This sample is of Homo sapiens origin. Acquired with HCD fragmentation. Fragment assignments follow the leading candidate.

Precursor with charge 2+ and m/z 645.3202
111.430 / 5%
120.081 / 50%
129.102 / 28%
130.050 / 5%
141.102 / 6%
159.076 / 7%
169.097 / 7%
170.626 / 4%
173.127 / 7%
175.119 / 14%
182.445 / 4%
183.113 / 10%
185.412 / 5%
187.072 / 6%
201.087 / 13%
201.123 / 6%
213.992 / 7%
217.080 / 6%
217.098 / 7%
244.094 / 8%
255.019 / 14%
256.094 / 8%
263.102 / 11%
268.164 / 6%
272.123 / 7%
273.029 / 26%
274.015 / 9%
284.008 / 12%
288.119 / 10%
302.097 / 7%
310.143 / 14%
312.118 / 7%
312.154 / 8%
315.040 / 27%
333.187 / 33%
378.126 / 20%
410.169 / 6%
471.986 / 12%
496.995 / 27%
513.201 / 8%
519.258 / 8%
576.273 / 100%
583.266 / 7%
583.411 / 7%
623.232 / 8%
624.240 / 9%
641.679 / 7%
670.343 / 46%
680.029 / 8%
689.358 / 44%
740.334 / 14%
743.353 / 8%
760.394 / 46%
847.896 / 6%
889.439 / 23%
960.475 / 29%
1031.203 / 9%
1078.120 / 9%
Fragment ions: a2 = 173.13; y1 = 175.12; b2-H2O = 183.11; b2 = 201.12; GAD internal = 244.09; AEA internal = 272.12; SEA internal = 288.12; b3-H2O = 312.15; y3 = 333.19; y5 = 519.26; y6 = 576.27; b6-H2O = 583.27; y7 = 689.36; y8 = 760.39; y9 = 889.44; y10 = 960.48
Assignment: LSEAEAIGADSAR (0.99)
Calculated mass: 1288.6259 Da
Intensity explained: 42%
Backbone bonds with an ion: 9 of 12
From protein: PIH1 domain-containing protein 1 (PIH1D1, Q9NWS0)
Protein positions: 11-23
Taxon: Homo sapiens
Observed mass: 1288.626 Da
Order not fixed by the main ion series: L1-S2, A9-D10, S11-A12